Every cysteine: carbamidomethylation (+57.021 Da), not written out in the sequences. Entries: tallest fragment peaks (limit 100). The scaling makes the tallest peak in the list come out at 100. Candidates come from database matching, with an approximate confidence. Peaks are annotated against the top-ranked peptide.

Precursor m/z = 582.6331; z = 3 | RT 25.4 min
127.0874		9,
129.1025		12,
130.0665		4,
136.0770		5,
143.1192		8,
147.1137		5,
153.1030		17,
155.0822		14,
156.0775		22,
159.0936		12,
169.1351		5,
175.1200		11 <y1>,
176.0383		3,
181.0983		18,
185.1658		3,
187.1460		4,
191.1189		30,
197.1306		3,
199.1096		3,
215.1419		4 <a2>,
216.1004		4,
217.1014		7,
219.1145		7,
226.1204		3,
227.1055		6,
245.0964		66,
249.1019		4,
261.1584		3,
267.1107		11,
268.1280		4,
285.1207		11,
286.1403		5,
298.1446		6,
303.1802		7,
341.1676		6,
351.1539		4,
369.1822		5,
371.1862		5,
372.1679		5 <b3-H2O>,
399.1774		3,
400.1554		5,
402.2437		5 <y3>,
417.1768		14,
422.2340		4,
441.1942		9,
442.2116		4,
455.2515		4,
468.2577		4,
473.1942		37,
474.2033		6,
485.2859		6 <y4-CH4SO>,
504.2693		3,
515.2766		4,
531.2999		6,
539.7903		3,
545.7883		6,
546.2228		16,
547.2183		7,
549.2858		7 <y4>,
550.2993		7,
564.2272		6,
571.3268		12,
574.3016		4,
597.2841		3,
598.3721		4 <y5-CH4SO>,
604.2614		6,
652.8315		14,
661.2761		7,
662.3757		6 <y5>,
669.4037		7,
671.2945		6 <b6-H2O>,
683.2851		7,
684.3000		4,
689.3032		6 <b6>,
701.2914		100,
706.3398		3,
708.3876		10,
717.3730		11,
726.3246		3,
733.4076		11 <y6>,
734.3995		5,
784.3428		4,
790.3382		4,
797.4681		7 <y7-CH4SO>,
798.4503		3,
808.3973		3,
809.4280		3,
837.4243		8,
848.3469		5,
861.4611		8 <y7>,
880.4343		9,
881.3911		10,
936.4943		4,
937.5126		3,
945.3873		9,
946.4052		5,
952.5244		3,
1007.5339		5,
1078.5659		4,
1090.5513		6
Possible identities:
1) EIM[Oxidation]QNGPVQAIM[Oxidation]QVR (confidence 90%)
Monoisotopic mass: 1744.8600 Da
Precursor mass error: +10.0 ppm
Bonds covered: 7 of 14
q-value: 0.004
Protein: Tubulointerstitial nephritis antigen (TINAG, Q9UJW2)

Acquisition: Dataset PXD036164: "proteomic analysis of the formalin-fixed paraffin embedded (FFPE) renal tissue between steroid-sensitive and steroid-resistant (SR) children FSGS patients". organism=Homo sapiens. Experimental condition: material: kidney biopsy, formalin-fixed paraffin-embedded; clinical group: focal segmental glomerulosclerosis (children). enzyme=trypsin. Precursors were fragmented using HCD; instrument: Q Exactive HF.